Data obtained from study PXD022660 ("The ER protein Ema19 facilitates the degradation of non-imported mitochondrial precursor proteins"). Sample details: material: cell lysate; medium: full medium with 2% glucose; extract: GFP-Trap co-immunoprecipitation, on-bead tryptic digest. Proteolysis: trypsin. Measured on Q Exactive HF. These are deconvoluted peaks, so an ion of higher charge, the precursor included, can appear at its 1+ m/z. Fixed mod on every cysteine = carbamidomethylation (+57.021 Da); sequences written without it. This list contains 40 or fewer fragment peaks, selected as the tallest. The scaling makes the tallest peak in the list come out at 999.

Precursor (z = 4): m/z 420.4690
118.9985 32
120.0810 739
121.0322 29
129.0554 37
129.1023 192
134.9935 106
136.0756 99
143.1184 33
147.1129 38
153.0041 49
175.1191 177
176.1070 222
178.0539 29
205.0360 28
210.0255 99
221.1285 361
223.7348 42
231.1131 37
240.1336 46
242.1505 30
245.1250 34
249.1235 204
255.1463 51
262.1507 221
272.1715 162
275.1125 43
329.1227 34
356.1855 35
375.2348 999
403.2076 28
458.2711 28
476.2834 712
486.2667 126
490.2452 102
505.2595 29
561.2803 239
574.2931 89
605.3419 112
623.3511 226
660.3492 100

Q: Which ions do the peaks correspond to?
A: 175.1191: y1 +R, 272.1715: y2 +P, 403.2076: y3 +M, 490.2452: y4 +S, 561.2803: y5 +A, 660.3492: y6 +V, 242.1505: b2 +LQ, 255.1463: y2-17, 136.0756: Y immonium

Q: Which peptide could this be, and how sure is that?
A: LQKEYNDKVASMPR (confidence 99%)